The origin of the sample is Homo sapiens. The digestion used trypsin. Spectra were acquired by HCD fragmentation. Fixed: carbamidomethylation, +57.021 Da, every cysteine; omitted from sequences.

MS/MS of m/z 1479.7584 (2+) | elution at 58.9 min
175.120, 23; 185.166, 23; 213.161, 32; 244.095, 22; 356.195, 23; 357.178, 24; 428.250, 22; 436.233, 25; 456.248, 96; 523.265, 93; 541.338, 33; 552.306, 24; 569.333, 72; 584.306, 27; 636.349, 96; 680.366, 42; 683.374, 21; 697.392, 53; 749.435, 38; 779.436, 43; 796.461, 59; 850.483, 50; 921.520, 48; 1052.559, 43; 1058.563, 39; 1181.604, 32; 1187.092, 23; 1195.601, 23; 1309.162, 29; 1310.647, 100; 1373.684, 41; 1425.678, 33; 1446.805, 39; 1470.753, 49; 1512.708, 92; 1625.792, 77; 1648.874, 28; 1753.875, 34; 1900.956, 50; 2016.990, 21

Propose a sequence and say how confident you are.
1. IVENIQVFDFKLSDEEMATILSFNR	99%

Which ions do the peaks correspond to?
y11 1310.647, y5 636.349, b4 456.248, y4 523.265, y13 1512.708, y14 1625.792, b5 569.333, b7 796.461, b6 697.392, y16 1900.956, y7 850.483, precursor-18(2+) 1470.753, y8 921.520, b7-17 779.436, y9 1052.559, b6-17 680.366, y23(2+) 1373.684, b9 1058.563, b12 1446.805, y6 749.435, y15 1753.875, a5 541.338, y12 1425.678, y10 1181.604, b2 213.161, y22(2+) 1309.162, b14 1648.874, y3 436.233, internal-ENI 357.178, b5-17 552.306, a2 185.166, internal-NIQ 356.195, y20(2+) 1195.601, y20-17(2+) 1187.092, y1 175.120, a4 428.250, internal-EN 244.095

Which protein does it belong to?
Aldo-keto reductase family 1 member B10 (AKR1B10, O60218), residues 270 to 294; it is shared, with other genes numbering 1.

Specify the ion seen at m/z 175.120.
It is y1 at m/z 175.120: the last residue (R), charge 1+.